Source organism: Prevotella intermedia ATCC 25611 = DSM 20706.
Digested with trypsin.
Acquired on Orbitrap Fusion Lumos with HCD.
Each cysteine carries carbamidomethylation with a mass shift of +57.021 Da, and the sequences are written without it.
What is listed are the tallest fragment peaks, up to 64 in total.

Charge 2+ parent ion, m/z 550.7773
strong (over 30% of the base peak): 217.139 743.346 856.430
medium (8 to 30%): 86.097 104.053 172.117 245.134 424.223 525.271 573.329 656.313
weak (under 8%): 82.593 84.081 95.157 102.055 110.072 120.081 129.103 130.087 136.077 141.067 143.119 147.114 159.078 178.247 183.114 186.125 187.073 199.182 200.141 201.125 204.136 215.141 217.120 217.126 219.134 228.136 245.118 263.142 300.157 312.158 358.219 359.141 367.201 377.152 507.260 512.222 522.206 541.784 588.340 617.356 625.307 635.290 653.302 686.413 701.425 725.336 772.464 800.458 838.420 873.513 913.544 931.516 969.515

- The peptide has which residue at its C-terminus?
  Lysine (K).

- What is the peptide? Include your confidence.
  1. MILSMTGYGK (prob. 99%)

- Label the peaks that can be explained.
  147.114: y1, 204.136: y2, 367.201: y3, 424.223: y4, 525.271: y5, 263.142: y5++, 656.313: y6, 743.346: y7, 856.430: y8, 969.515: y9, 245.134: b2, 358.219: b3, 129.103: y1-H2O, 130.087: y1-NH3, 186.125: y2-H2O, 507.260: y5-H2O, 725.336: y7-H2O, 838.420: y8-H2O, 217.139: a2, 141.067: internal-TG-H2O, 159.078: internal-TG, 183.114: internal-LS-H2O, 201.125: internal-LS, 377.152: internal-SMTG, 84.081: immonium K-NH3, 86.097: immonium L/I, 104.053: immonium M, 136.077: immonium Y
Probably co-isolated: GEINIPSLEK, charge 2, m/z 550.30; its peaks: 187.073: b2, 300.157: b3, 573.329: y5, 686.413: y6, 800.458: y7, 913.544: y8